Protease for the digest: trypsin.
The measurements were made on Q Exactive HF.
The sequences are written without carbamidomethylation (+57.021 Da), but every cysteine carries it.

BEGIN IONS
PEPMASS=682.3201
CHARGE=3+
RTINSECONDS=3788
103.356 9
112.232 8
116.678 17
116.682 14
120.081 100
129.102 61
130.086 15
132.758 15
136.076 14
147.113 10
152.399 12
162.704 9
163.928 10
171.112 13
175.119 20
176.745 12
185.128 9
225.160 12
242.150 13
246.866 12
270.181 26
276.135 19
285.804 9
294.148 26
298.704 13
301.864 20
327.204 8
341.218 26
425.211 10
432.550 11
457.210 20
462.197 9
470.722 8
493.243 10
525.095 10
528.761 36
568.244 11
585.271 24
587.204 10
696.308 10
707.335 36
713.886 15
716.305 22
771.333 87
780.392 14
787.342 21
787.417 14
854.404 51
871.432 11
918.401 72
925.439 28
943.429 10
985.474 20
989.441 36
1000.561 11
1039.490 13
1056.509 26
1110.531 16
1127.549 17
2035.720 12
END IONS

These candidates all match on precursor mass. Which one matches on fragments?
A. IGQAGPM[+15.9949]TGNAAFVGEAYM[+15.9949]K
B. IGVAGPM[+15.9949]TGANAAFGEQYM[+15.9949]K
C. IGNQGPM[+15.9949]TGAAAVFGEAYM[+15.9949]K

Choose B, IGVAGPM[+15.9949]TGANAAFGEQYM[+15.9949]K.

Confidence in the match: very strong
Annotation:
120.08,immonium F
129.10,y1-H2O
130.09,y1-NH3
136.08,immonium Y
147.11,y1
171.11,b2
270.18,b3
276.14,y2-H2O
294.15,y2
341.22,b4
457.21,y3
462.20,internal FGEQ
568.24,y4-NH3
585.27,y4
696.31,y5-H2O
707.34,y6-CH4SO
771.33,y6
854.40,y7-CH4SO
871.43,b10
918.40,y7
925.44,y8-CH4SO
985.47,b11
989.44,y8
1039.49,b12-NH3
1056.51,b12
1110.53,b13-NH3
1127.55,b13